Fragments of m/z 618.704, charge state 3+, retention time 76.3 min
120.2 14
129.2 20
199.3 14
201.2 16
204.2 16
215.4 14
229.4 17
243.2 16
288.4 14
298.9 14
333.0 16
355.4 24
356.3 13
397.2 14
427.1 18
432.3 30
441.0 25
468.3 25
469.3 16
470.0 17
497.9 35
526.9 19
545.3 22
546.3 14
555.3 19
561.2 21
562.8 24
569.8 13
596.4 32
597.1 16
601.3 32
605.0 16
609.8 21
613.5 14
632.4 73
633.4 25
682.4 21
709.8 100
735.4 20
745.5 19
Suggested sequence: KLIIQLLDGDLSLVEGK [0.99]
PTMs: none; Theoretical neutral mass: 1853.0874 Da; Intensity explained: 52%
Peak annotations:
120.2 14 ?
129.2 20 y1-H2O
199.3 14 ?
201.2 16 ?
204.2 16 y2
215.4 14 ?
229.4 17 ?
243.2 16 ?
288.4 14 ?
298.9 14 b5++
333.0 16 y3
355.4 24 b3 or b6++
356.3 13 ?
397.2 14 ?
427.1 18 ?
432.3 30 y4
441.0 25 ?
468.3 25 b4
469.3 16 ?
470.0 17 ?
497.9 35 b9++
526.9 19 ?
545.3 22 y5
546.3 14 ?
555.3 19 b10++
561.2 21 ?
562.8 24 ?
569.8 13 ?
596.4 32 b5
597.1 16 ?
601.3 32 ?
605.0 16 ?
609.8 21 ?
613.5 14 ?
632.4 73 y6
633.4 25 y6 isotope
682.4 21 ?
709.8 100 b6
735.4 20 ?
745.5 19 y7

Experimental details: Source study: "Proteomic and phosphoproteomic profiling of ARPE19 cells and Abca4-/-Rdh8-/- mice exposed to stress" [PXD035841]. The study covers Homo sapiens and Mus musculus. Sample details: genotype: Abca4-/-Rdh8-/- double knockout; material: retina. Digestion: trypsin. Spectra from Orbitrap Fusion Lumos, fragmentation method HCD. Fragment tolerance: 0.5 m/z.